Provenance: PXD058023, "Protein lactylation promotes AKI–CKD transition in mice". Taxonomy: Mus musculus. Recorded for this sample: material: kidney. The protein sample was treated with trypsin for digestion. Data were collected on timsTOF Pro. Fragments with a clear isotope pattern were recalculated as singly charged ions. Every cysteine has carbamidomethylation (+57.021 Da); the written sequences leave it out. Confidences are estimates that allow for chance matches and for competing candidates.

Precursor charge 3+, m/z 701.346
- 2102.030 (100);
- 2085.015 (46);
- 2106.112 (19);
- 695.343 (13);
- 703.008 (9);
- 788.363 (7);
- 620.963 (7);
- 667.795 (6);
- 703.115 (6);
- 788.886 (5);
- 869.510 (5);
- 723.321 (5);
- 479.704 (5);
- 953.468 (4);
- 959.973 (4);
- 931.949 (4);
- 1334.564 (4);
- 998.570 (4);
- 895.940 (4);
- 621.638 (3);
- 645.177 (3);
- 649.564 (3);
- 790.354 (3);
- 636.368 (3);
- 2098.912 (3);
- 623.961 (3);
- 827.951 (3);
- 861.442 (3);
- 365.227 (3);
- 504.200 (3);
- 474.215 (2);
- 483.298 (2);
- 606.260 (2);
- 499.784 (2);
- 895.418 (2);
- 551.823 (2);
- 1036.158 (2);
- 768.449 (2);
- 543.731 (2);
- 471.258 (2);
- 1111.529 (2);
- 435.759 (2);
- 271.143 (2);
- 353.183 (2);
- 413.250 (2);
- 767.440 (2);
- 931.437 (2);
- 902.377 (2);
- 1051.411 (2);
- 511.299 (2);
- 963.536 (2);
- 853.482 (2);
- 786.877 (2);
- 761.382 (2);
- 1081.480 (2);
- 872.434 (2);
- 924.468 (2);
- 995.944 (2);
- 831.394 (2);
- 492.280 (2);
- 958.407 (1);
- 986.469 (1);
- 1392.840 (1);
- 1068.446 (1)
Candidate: QLAK(+86.04)IQTFQGDSDHNWK
Reliability: toss-up
Other possibilities: none in contention
Fragment assignments: 479.70 = y8 2+, 499.78 = b8-H2O 2+, 543.73 = y9 2+, 620.96 = y15 3+, 667.80 = y11 2+, 695.34 = parent-H2O 3+, 723.32 = y12-NH3 2+, 768.45 = b6, 788.36 = y13 2+, 869.51 = b7, 895.42 = y14 2+, 958.41 = y8, 998.57 = b8-H2O, 1068.45 = y9-H2O, 1334.56 = y11, 2102.03 = parent